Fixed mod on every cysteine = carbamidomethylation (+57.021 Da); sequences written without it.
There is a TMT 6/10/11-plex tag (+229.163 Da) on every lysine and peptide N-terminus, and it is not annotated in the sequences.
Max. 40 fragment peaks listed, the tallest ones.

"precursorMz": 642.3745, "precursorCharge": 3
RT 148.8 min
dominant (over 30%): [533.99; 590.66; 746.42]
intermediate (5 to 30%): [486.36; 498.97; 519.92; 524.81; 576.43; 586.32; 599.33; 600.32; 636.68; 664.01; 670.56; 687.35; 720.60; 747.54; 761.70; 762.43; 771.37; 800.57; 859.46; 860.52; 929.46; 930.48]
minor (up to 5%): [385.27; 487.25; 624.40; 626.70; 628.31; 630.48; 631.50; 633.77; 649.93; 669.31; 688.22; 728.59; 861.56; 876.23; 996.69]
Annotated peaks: 385.27 = y3, 486.36 = y4, 599.33 = y5, 746.42 = y6, 859.46 = y7, 996.69 = y8, 498.97 = y8++, 670.56 = y11++, 586.32 = b3, 687.35 = b4, 800.57 = b5, 929.46 = b6, 533.99 = b7++, 590.66 = b8++, 664.01 = b9++, 720.60 = b10++, 669.31 = b4-H2O, 524.81 = b7-H2O++, 487.25 = y4 13C, 600.32 = y5 13C, 688.22 = b4 13C, 747.54 = y6 13C, 860.52 = y7 13C
Putative IDs:
- NLETLEHLFLTPLR (near certain)
Molecular formula: C86[13C]4H146N21[15N]O24
Monoisotopic mass: 1924.0985 Da
Mass error: +1.7 ppm
Intensity explained: 81%
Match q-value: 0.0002
Protein: Guanine exchange factor for Rac 30 (PAPYR_4420, A0ABQ8UKC1)
Residues: 16-29
Organism: Paratrimastix pyriformis

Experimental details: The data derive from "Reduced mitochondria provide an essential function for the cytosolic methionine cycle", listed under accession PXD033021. The biological material was derived from Paratrimastix pyriformis. Sample details: material: cells; tmt channels: differential centrifugation subcellular fractions (LOPIT). Proteins were digested with trypsin. Instrument = Orbitrap Fusion; fragmentation = CID. MS2 resolution: low (0.5 m/z tolerance).